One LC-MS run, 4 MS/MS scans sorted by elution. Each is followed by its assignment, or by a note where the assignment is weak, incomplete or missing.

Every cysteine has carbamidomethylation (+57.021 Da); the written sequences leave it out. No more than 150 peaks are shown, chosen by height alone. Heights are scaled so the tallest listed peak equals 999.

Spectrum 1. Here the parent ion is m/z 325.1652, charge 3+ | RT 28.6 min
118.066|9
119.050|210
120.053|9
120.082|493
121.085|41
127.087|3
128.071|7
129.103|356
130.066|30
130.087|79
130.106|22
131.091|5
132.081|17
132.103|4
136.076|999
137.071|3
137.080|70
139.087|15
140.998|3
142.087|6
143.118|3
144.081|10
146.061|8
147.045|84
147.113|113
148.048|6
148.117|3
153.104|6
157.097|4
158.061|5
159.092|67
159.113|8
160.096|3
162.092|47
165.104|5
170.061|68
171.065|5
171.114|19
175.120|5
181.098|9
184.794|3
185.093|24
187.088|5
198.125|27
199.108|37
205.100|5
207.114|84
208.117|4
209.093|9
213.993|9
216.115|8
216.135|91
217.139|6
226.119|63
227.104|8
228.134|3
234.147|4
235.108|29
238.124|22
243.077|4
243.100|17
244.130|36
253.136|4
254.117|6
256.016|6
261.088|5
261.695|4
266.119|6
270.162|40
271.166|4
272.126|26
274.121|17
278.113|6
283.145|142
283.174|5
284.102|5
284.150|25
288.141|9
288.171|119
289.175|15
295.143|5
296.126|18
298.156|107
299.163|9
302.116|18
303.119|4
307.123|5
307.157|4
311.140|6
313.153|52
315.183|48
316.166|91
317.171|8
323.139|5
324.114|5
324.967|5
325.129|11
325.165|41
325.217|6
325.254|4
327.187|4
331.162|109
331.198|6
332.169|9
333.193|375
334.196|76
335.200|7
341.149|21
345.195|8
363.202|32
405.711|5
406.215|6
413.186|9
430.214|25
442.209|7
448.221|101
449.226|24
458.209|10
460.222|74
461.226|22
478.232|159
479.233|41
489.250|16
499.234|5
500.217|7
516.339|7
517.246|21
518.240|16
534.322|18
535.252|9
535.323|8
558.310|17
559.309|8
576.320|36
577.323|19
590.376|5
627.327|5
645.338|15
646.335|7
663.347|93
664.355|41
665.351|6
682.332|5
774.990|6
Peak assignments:
- 120.08: Imm-F
- 121.09: Imm-F iso1
- 129.10: y1-H2O
- 130.09: y1-NH3
- 130.11: y1-H2O iso1
- 131.09: y1-NH3 iso1
- 136.08: Imm-Y
- 137.08: Imm-Y iso1
- 147.11: y1
- 148.12: y1 iso1
- 159.09: Imm-W
- 160.10: Imm-W iso1
- 198.13: int(SK-H2O)
- 207.11: int(FS-CO)
- 208.12: int(FS-CO) iso1
- 216.14: int(SK)
- 217.14: int(SK) iso1
- 235.11: int(FS)
- 244.13: int(KD)
- 274.12: int(DW-CO)
- 283.15: a2
- 284.15: a2 iso1
- 302.12: int(DW)
- 303.12: int(DW) iso1
- 311.14: b2
- 313.15: int(SKD-H2O)
- 315.18: y2-H2O
- 316.17: y2-NH3
- 317.17: y2-NH3 iso1
- 325.17: prec³⁺
- 331.16: int(SKD)
- 332.17: int(SKD) iso1
- 333.19: y2
- 334.20: y2 iso1
- 335.20: y2 iso2
- 345.20: int(FSK-H2O)
- 363.20: int(FSK)
- 405.71: y6²⁺
- 406.22: y6²⁺ iso1
- 430.21: y3-H2O
- 448.22: y3
- 449.23: y3 iso1
- 478.23: int(FSKD)
- 479.23: int(FSKD) iso1
- 517.25: int(SKDW)
- 558.31: y4-H2O
- 559.31: y4-H2O iso1
- 576.32: y4
- 577.32: y4 iso1
- 645.34: y5-H2O
- 663.35: y5
- 664.36: y5 iso1
Proposed peptide: YFSKDWK (high)

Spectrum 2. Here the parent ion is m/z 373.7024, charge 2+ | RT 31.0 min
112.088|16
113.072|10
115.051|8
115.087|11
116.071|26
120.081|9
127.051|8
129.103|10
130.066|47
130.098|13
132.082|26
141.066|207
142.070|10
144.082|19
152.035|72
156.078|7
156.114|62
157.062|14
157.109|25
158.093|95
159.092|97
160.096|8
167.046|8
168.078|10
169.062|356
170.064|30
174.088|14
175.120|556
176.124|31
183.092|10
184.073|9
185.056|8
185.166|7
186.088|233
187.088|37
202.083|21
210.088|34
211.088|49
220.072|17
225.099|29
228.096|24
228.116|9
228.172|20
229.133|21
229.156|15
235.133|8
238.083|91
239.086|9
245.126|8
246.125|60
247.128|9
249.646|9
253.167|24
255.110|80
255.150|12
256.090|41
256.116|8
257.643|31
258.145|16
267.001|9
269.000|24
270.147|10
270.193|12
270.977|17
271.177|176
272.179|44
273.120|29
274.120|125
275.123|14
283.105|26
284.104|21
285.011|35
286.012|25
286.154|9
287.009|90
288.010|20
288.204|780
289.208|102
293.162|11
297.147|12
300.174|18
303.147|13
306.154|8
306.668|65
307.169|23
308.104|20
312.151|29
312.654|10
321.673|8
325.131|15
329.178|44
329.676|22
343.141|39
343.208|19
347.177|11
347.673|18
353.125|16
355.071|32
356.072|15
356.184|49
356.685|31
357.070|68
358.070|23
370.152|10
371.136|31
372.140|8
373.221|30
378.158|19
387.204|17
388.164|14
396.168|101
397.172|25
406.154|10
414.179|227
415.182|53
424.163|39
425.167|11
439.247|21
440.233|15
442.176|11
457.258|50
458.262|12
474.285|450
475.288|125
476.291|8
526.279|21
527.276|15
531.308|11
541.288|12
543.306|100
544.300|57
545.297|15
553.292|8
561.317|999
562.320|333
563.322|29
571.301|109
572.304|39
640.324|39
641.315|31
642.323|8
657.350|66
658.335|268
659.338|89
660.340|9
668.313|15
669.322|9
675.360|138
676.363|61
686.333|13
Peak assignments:
- 112.09: Imm-R-NH3
- 157.11: y1-H2O
- 158.09: a2
- 159.09: Imm-W
- 160.10: Imm-W iso1
- 168.08: b2-H2O
- 169.06: b2-NH3
- 170.06: b2-NH3 iso1
- 174.09: int(NS-CO)
- 175.12: y1
- 176.12: y1 iso1
- 184.07: int(NS-H2O)
- 186.09: b2
- 202.08: int(NS)
- 245.13: a3
- 246.13: int(SW-CO)
- 247.13: int(SW-CO) iso1
- 255.11: b3-H2O
- 256.12: b3-H2O iso1
- 270.19: y2-H2O
- 271.18: y2-NH3
- 272.18: int(WL-CO)
- 273.12: b3
- 274.12: int(SW)
- 275.12: int(SW) iso1
- 288.20: y2
- 289.21: y2 iso1
- 300.17: int(WL)
- 329.18: y5-H2O²⁺
- 329.68: y5-H2O²⁺ iso1
- 370.15: int(NSW-H2O)
- 387.20: int(SWL)
- 388.16: int(NSW)
- 442.18: b4-NH3
- 457.26: y3-NH3
- 458.26: y3-NH3 iso1
- 474.29: y3
- 475.29: y3 iso1
- 476.29: y3 iso2
- 543.31: y4-H2O
- 561.32: y4
- 562.32: y4 iso1
- 563.32: y4 iso2
- 657.35: y5-H2O
- 658.34: y5-NH3
- 659.34: y5-NH3 iso1
- 660.34: y5-NH3 iso2
- 675.36: y5
- 676.36: y5 iso1
Proposed peptide: ANSWLR (high)

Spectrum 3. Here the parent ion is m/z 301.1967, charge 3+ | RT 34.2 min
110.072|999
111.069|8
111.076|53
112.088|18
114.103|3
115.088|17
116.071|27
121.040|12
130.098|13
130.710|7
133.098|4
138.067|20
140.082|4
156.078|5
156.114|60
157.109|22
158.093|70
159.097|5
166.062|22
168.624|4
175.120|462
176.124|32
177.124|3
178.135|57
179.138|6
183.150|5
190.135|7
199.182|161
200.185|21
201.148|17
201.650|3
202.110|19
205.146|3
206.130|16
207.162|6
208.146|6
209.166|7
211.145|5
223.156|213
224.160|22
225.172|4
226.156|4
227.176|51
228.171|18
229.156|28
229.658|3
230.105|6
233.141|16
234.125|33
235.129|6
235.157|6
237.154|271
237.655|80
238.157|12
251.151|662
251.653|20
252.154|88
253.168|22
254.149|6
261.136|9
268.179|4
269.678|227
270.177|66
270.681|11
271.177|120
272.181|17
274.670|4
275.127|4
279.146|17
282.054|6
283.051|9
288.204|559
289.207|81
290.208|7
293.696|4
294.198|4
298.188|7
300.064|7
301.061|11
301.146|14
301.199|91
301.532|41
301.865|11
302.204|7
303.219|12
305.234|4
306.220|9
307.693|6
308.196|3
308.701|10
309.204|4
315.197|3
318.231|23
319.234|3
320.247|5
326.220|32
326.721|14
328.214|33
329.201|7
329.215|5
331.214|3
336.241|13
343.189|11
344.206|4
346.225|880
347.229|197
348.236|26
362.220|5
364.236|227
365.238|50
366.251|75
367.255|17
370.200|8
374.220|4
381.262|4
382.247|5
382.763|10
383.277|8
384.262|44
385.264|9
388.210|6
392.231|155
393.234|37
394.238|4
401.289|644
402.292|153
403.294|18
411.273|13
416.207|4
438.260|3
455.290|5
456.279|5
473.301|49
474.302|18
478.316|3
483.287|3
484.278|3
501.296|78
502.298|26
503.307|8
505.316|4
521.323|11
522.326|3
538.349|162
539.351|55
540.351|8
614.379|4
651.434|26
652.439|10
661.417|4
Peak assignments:
- 110.07: Imm-H
- 111.08: Imm-H iso1
- 112.09: Imm-R-NH3
- 157.11: y1-H2O
- 158.09: y1-NH3
- 159.10: y1-NH3 iso1
- 175.12: y1
- 176.12: y1 iso1
- 199.18: int(LL-CO)
- 200.19: int(LL-CO) iso1
- 201.15: y3²⁺
- 201.65: y3²⁺ iso1
- 223.16: a2
- 224.16: a2 iso1
- 227.18: int(LL)
- 233.14: b2-H2O
- 251.15: b2
- 252.15: b2 iso1
- 269.68: y4²⁺
- 270.18: y4²⁺ iso1
- 270.68: y4²⁺ iso2
- 271.18: y2-NH3
- 272.18: y2-NH3 iso1
- 288.20: y2
- 289.21: y2 iso1
- 290.21: y2 iso2
- 301.20: prec³⁺
- 301.53: prec³⁺ iso1
- 301.87: prec³⁺ iso2
- 307.69: b5²⁺
- 308.20: b5²⁺ iso1
- 326.22: y5²⁺
- 326.72: y5²⁺ iso1
- 336.24: a3
- 346.23: b3-H2O
- 347.23: b3-H2O iso1
- 348.24: b3-H2O iso2
- 364.24: b3
- 365.24: b3 iso1
- 382.76: y6²⁺
- 383.28: y3-H2O
- 384.26: y3-NH3
- 385.26: y3-NH3 iso1
- 401.29: y3
- 402.29: y3 iso1
- 403.29: y3 iso2
- 473.30: a4
- 474.30: a4 iso1
- 483.29: b4-H2O
- 501.30: b4
- 502.30: b4 iso1
- 521.32: y4-NH3
- 522.33: y4-NH3 iso1
- 538.35: y4
- 539.35: y4 iso1
- 540.35: y4 iso2
- 614.38: b5
- 651.43: y5
- 652.44: y5 iso1
Proposed peptide: HLLHLLR (high)

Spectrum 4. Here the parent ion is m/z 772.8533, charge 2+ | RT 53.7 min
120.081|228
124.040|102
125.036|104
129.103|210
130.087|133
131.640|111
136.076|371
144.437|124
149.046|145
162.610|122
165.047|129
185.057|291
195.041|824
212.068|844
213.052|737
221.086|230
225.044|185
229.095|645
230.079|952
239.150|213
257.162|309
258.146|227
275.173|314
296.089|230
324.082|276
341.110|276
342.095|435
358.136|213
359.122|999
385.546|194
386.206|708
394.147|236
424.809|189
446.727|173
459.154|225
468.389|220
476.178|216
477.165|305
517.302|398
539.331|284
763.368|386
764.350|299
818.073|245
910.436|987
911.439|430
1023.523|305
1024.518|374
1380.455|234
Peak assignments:
- 120.08: Imm-F
- 129.10: y1-H2O
- 130.09: y1-NH3
- 136.08: Imm-Y
- 212.07: b2-H2O
- 213.05: b2-NH3
- 230.08: b2
- 257.16: y2-H2O
- 258.15: y2-NH3
- 275.17: y2
- 341.11: b3-H2O
- 342.10: b3-NH3
- 359.12: b3
- 386.21: y3-H2O
- 394.15: int(FMD)
- 517.30: y4
- 763.37: y6
- 764.35: prec-NH3²⁺
- 910.44: y7
- 911.44: y7 iso1
- 1023.52: y8
- 1024.52: y8 iso1
Proposed peptide: N(+0.98)NEYIFMDLEQK (low); or NN(+0.98)EYIFMDLEQK (low)

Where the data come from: The material is from Homo sapiens. Cleavage enzyme: trypsin. Ion dissociation was performed by HCD.